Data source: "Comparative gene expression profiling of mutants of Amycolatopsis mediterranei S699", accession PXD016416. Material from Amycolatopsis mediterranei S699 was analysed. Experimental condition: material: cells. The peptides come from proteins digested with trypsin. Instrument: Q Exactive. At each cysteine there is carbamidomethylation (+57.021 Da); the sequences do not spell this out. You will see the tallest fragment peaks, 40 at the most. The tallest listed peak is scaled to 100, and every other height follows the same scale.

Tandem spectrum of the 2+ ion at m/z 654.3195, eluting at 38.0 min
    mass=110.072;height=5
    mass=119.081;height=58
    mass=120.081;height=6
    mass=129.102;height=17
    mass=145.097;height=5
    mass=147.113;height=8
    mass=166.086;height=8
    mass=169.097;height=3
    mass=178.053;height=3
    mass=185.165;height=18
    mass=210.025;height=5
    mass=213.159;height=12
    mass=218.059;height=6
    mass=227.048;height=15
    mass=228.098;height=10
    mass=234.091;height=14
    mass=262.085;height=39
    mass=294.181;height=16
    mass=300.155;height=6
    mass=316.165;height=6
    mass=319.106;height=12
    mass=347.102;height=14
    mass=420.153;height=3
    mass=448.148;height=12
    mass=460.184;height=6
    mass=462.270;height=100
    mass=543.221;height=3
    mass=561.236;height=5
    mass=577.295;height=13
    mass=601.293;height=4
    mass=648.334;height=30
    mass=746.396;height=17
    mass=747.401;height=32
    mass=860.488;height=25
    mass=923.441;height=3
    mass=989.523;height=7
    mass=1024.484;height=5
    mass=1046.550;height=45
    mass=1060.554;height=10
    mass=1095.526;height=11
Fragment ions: 147.113 [y1], 294.181 [y2], 462.270 [y4], 577.295 [y5], 648.334 [y6], 747.401 [y7], 860.488 [y8], 989.523 [y9], 1046.550 [y10], 262.085 [b2], 319.106 [b3], 448.148 [b4], 561.236 [b5], 129.102 [y1-H2O], 543.221 [b5-H2O], 234.091 [a2], 420.153 [a4], 169.097 [int. PA], 185.165 [int. LV-CO], 213.159 [int. LV], 218.059 [int. CG], 300.155 [int. GEL], 316.165 [int. PAF], 347.102 [int. CGE], 460.184 [int. CGEL], 120.081 [immonium F]
Assignment: TCGELVADPAFK, 0.99
Modifications: only the fixed ones | Chemical formula: C57H90N14O19S | Share of listed intensity explained: 74% | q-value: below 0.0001 | Taxon: Amycolatopsis mediterranei | Observed mass: 1306.624 Da